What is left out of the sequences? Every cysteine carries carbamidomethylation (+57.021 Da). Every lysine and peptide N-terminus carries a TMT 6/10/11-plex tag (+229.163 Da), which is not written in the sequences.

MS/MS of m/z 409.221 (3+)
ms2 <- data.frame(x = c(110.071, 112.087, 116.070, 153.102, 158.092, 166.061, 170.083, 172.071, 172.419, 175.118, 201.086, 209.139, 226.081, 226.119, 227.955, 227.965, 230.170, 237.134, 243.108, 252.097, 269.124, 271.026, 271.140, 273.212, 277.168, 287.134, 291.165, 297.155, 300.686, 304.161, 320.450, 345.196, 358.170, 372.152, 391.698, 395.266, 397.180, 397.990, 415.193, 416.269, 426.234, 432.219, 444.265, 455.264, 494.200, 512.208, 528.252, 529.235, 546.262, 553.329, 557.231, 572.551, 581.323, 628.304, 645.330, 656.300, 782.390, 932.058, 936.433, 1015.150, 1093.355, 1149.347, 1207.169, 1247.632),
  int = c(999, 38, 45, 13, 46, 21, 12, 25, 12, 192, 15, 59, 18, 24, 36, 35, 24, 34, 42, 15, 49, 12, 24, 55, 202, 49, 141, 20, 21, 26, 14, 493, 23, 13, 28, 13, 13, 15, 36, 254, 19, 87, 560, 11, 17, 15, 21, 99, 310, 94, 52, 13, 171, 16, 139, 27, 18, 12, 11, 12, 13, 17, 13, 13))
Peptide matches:
#1 DVHVNGAER	near certain
Modifications: only the fixed ones; Molecular formula: C48[13C]4H85N16[15N]O17; Matched intensity: 82%; Backbone bonds with an ion: 8 of 8; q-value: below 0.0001; Observed mass: 1224.641 Da; Residues the ladder does not order: none
Marked peaks: 110.071 (imm. H) | 112.087 (imm. R-NH3) | 158.092 (y1-NH3) | 172.071 (internal-NG) | 175.118 (y1) | 201.086 (internal-AE) | 209.139 (internal-VH-CO) | 230.170 (cleaved tag) | 237.134 (internal-VH) | 243.108 (internal-NGA) | 271.140 (internal-VNG) | 287.134 (y2-NH3) | 291.165 (b3++) | 304.161 (y2) | 345.196 (b1) | 358.170 (y3-NH3) | 372.152 (internal-NGAE) | 391.698 (y7++) | 415.193 (y4-NH3) | 416.269 (a2) | 426.234 (b6++) | 432.219 (y4) | 444.265 (b2) | 528.252 (y5-H2O) | 529.235 (y5-NH3) | 546.262 (y5) | 553.329 (a3) | 581.323 (b3) | 628.304 (y6-NH3) | 645.330 (y6) | 782.390 (y7)

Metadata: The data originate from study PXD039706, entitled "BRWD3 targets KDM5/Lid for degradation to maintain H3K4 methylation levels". Sample organism: Drosophila melanogaster. Sample conditions: material: embryos; time: 18-24 h after egg laying; extract: anti-HA immunoprecipitation; mixed conditions: BRWD3-HA IP and Oregon-R control IP, 3 replicates each. Protease for the digest: trypsin. The instrument in this experiment was Orbitrap Fusion; ions were fragmented by HCD.